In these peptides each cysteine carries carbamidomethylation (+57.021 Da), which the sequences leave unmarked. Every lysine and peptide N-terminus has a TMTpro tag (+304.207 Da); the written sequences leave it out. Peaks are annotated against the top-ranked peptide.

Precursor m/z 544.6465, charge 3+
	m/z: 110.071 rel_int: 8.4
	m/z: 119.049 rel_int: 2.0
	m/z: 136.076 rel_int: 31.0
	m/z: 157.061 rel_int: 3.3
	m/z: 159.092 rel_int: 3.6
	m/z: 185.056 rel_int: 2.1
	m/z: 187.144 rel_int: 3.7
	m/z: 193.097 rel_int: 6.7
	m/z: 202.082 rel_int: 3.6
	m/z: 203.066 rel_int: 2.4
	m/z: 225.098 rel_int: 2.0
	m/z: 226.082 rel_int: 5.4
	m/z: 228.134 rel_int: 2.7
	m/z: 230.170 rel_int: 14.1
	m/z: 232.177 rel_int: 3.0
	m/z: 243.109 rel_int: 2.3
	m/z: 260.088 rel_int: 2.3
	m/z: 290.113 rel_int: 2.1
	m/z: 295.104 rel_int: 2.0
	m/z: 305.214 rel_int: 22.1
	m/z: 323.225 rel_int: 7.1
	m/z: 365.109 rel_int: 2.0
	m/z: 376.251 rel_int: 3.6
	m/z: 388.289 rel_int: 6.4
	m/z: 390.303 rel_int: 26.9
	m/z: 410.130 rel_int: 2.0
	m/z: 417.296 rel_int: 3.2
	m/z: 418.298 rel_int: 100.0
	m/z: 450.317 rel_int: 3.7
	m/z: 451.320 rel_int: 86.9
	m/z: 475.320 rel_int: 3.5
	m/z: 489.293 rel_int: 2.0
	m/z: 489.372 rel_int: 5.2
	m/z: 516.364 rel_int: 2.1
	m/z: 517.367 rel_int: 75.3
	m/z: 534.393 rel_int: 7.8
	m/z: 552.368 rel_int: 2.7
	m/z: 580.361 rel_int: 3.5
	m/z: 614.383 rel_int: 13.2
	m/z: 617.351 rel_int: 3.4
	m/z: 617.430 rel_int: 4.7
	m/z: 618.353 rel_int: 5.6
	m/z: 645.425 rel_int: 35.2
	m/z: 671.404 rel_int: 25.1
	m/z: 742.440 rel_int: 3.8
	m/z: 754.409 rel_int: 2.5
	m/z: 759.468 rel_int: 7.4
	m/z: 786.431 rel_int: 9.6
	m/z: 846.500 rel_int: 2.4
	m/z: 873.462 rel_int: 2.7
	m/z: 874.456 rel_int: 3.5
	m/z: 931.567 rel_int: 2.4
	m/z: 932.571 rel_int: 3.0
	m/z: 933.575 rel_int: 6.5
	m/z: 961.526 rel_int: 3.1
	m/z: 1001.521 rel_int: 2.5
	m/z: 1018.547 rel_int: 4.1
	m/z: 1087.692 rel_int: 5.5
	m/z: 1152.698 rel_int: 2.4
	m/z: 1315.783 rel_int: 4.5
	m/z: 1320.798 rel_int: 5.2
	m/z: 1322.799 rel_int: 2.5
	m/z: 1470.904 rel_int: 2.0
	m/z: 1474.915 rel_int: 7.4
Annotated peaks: 136.076: Y immonium, 185.056: int SN[Deamidated]-H2O, 202.082: int NS, 203.066: int SN[Deamidated], 228.134: int VQ, 243.109: int QN, 260.088: int SN[Deamidated]G, 305.214: whole tag, 390.303: a1, 418.298: b1, 451.320: y1, 489.372: a2, 517.367: b2, 614.383: y2, 617.430: a3, 645.425: b3, 671.404: y3, 742.440: b4-NH3, 759.468: b4, 786.431: y4, 846.500: b5, 873.462: y5, 961.526: b6, 1001.521: b7-NH3, 1018.547: b7
Matches:
1. IVQNSN[Deamidated]GYK | very high, 99%
Modifications: deamidation on N6
Elemental formula: C60[13C]14H120N14[15N]4O22
Calculated mass: 1630.9176 Da
Error: +0.1 ppm
Explained intensity: 75%
Taxon: Mus musculus
Measured neutral mass: 1630.918 Da
Residues the ladder does not order: none

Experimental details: Sample organism: Mus musculus. Recorded for this sample: material: chondrocytes; extract: total protein (unenriched); fraction: 08. Protein digestion was performed with trypsin. Source instrument: Orbitrap Fusion Lumos.